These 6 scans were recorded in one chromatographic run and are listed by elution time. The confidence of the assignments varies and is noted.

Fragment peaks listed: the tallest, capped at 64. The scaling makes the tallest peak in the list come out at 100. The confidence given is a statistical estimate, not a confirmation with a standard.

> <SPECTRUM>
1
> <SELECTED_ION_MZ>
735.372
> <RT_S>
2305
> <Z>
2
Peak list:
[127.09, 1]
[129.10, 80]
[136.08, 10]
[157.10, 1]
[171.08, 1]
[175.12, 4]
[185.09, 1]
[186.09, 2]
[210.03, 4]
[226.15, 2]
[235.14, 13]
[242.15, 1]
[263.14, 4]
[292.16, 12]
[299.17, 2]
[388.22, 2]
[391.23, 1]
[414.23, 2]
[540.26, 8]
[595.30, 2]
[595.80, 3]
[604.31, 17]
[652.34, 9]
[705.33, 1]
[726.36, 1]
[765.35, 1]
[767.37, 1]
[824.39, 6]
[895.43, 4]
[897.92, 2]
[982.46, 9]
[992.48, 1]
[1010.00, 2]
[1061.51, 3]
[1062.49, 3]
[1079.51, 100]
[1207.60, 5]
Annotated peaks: y1 +R (175.12), y5 (652.34), y6 +N[+0.9840] (767.37), y7 +G (824.39), y8 +A (895.43), y9 +S (982.46), y10 +P (1079.51), y10^2+ (540.26), y11 +K (1207.60), y11^2+ (604.31), b2 +VY (263.14), b3 +K (391.23), y10-H2O (1061.51), y10-NH3 (1062.49), y11-H2O^2+ (595.30), y11-NH3^2+ (595.80), a2 (235.14), precursor-H2O^2+ (726.36), internal-PS-CO (157.10), internal-PS (185.09), internal-KP (226.15), internal-YK (292.16), Y immonium (136.08)
Best hit: VYKPSAGN[+0.9840]NSLYR
Probability correct: 98%
From protein: Beta-2-glycoprotein 1 (APOH, P02749)

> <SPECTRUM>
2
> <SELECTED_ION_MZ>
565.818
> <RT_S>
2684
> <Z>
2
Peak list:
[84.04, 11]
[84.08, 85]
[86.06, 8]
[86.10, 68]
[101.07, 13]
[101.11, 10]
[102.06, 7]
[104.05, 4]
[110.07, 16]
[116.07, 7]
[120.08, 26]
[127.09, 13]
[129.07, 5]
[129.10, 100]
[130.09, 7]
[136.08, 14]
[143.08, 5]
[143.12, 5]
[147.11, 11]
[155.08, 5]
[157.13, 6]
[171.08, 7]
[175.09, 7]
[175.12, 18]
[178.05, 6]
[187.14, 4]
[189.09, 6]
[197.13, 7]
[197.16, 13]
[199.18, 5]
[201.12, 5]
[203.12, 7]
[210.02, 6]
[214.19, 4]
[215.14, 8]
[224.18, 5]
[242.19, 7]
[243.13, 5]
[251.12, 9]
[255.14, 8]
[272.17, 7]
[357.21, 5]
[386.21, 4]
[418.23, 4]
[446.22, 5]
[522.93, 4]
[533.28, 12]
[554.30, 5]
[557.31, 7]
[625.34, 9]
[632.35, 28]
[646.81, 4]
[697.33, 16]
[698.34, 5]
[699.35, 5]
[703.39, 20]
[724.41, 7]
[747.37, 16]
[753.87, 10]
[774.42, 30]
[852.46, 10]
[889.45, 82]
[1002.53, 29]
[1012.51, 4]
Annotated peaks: y1 +R (175.12), y2 +P (272.17), y3 +N (386.21), y4 +F (533.28), y5 +V (632.35), y6 +A (703.39), y7 +A (774.42), y8 +D (889.45), y9 +I (1002.53), b2 +KI (242.19), b3 +D (357.21), y2-NH3 (255.14), b2-H2O (224.18), a1 (101.11), a2 (214.19), precursor-NH3^2+ (557.31), internal-AA (143.08), K-NH3 immonium (84.08), L/I immonium (86.10), F immonium (120.08)
Best hit: KIDAAVFNPR
Probability correct: 99%
From protein: Macrophage metalloelastase (MMP12, P39900)

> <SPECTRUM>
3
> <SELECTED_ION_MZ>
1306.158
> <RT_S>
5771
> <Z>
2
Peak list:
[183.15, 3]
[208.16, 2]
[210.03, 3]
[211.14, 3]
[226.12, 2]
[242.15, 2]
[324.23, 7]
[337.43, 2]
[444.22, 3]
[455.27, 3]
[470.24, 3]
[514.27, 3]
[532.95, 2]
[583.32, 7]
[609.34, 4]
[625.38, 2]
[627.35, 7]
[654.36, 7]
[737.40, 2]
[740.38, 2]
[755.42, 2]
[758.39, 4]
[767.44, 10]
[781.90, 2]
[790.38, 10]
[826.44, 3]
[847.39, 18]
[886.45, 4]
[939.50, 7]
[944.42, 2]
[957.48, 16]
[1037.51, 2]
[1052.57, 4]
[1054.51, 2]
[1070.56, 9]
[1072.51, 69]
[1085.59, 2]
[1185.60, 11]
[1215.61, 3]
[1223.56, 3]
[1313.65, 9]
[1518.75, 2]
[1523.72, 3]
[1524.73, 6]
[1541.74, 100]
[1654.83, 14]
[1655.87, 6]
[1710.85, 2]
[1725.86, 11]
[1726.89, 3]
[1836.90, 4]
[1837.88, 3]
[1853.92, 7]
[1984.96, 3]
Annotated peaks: y7 (790.38), y8 +G (847.39), y10 +PQ (1072.51), y11 +L (1185.60), y13 +GA (1313.65), y15 +PM (1541.74), y16 +L (1654.83), y17 +A (1725.86), y18 +Q (1853.92), y19 +M (1984.96), b5 (514.27), b6 +L (627.35), b7 +M (758.39), b8 +Q (886.45), b9 +A (957.48), b10 +L (1070.56), y10-H2O (1054.51), y15-H2O (1523.72), y15-NH3 (1524.73), y18-NH3 (1836.90), b6-H2O (609.34), b7-H2O (740.38), b10-H2O (1052.57), internal-PL-CO (183.15), internal-PL (211.14), internal-PQ (226.12), internal-GAL (242.15), internal-PLL (324.23), internal-LMQA (444.22), internal-PLLM (455.27), internal-PMGAL (470.24), internal-PLLMQ (583.32), internal-PLLMQA (654.36)
Best hit: MATPLLMQALPMGALPQGPMQN[+0.9840]ATK
Probability correct: 50%
Competing matches: MATPLLMQALPMGALPQGPMQ[+0.9840]NATK (confidence 35%)
Same sequence; the site is what is uncertain.
From protein: HLA class II histocompatibility antigen gamma chain (CD74, P04233)

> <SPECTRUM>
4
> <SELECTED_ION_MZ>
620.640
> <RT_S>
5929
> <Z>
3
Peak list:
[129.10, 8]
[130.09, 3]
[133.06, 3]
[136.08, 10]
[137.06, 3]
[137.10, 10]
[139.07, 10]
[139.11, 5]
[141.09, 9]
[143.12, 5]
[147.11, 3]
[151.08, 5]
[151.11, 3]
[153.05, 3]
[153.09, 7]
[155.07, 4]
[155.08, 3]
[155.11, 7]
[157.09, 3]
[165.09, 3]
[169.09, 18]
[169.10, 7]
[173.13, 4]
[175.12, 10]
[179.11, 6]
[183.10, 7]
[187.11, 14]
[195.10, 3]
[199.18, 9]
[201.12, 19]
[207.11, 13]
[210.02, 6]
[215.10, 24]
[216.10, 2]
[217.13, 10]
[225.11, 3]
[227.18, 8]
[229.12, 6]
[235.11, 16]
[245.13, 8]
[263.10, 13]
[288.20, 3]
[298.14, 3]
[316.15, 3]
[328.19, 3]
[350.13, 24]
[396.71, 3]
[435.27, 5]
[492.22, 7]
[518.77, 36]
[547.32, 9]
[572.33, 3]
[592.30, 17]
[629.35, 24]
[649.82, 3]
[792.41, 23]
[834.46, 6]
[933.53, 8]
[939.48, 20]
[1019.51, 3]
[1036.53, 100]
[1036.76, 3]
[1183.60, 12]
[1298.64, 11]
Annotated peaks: y1 +R (175.12), y2 +L (288.20), y3 +F (435.27), y4 +H (572.33), y5 +G (629.35), y6 +Y (792.41), y6^2+ (396.71), y7 +F (939.48), y8 +P (1036.53), y8^2+ (518.77), y9 +F (1183.60), y9^2+ (592.30), y10 +D (1298.64), y10^2+ (649.82), b2 +VN[+0.9840] (215.10), b3 +L (328.19), y8-NH3 (1019.51), a2 (187.11), internal-LS-CO (173.13), internal-LS (201.12), internal-SF-CO (207.11), internal-FP-CO (217.13), internal-N[+0.9840]L (229.12), internal-SF (235.11), internal-FP (245.13), internal-FD (263.10), internal-N[+0.9840]LS-H2O (298.14), internal-N[+0.9840]LS (316.15), internal-SFD (350.13), Y immonium (136.08)
Best hit: VN[+0.9840]LSFDFPFYGHFLR
Probability correct: 99%
From protein: Plexin domain-containing protein 2 (PLXDC2, Q6UX71)

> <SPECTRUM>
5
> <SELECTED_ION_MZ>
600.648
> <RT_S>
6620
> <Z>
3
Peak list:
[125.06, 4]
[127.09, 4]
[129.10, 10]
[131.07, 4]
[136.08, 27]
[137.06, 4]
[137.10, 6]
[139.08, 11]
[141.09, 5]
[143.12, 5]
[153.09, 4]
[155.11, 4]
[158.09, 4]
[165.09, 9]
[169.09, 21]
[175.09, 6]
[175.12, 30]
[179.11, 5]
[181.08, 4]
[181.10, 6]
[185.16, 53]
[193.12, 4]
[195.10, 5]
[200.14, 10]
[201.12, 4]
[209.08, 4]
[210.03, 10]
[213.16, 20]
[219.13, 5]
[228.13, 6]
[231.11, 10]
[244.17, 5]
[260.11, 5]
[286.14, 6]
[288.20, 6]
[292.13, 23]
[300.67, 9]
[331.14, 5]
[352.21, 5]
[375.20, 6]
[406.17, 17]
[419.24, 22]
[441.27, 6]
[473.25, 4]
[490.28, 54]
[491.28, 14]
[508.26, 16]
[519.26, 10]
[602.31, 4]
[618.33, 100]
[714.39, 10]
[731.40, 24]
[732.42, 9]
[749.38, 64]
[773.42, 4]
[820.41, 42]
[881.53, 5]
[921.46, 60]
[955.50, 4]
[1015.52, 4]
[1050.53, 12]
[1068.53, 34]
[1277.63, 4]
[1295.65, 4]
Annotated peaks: y1 +R (175.12), y2 +I (288.20), y3 +M (419.24), y4 +A (490.28), y6 +MQ (749.38), y6^2+ (375.20), y7 +A (820.41), y8 +T (921.46), y9 +F (1068.53), y11 +NI (1295.65), b2 +LV (213.16), b6 (731.40), y1-NH3 (158.09), y4-NH3 (473.25), y9-H2O (1050.53), y11-H2O (1277.63), b6-NH3 (714.39), a2 (185.16), internal-NI-CO (200.14), internal-NI (228.13), internal-MQ (260.11), internal-YQ (292.13), internal-AMQ (331.14), internal-YQN (406.17), internal-YQNI (519.26), Y immonium (136.08)
Best hit: LVYQNIFTAMQAMIR with an M+1 precursor
Probability correct: 90%

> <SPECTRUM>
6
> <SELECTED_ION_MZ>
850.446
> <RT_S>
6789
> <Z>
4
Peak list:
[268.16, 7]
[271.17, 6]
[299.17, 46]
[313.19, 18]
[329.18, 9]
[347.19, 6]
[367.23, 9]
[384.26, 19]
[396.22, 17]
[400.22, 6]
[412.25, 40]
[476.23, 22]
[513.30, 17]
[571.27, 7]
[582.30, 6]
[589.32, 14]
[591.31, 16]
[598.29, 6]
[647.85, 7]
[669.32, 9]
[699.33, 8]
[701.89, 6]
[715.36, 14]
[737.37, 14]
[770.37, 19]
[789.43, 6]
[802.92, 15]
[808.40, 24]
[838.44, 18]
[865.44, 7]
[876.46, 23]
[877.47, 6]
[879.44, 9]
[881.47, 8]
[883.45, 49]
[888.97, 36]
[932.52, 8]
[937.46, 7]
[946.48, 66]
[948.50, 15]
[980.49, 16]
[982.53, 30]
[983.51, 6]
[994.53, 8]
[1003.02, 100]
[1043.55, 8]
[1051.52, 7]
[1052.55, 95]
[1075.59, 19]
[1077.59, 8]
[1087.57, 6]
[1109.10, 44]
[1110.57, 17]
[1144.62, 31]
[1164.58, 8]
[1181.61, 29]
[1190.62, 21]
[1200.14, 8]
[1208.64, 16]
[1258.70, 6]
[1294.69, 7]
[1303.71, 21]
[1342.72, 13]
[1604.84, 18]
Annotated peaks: y3 +EAK (347.19), y4 +E (476.23), y5 +I (589.32), y7 +SL (789.43), y8 +S (876.46), y10 +KA (1075.59), y11 +D (1190.62), y12 +L (1303.71), y13^2+ +V (701.89), y15 +SD (1604.84), y15^2+ (802.92), y16^2+ +A (838.44), y17^2+ +T (888.97), y18^2+ +D (946.48), y19^2+ +L (1003.02), y20^2+ +V (1052.55), y21^2+ +I (1109.10), y22^2+ +A (1144.62), y23^2+ +Q (1208.64), b4 (299.17), b5 +L (412.25), b6 +T (513.30), b8 +SD (715.36), b10 +PA (883.45), b11 +V (982.53), b12 +Q (1110.57), b13 +A (1181.61), b14 +I (1294.69), y3-H2O (329.18), y20-H2O^2+ (1043.55), y23-NH3^2+ (1200.14), b10-H2O (865.44), b13-NH3 (1164.58), a4 (271.17), a5 (384.26), internal-PAV (268.16), internal-QAI (313.19), internal-PAVQ (396.22)
Best hit: GVAALTSDPAVQAIVLDTASDVLDKASSLIEEAK with an M+1 precursor
Probability correct: 90%
From protein: Talin-1 (TLN1, Q9Y490)

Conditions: This sample is of Homo sapiens origin. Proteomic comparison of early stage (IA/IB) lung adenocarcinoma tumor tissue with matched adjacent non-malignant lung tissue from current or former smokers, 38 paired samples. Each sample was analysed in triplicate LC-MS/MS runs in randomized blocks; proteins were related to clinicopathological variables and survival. The sample: material: lung tissue; clinical group: adjacent non-malignant lung tissue; method: nanoLC-MS/MS, Q Exactive Plus, data-dependent, label-free. Peptides were generated by digestion with trypsin. Dissociation method: HCD.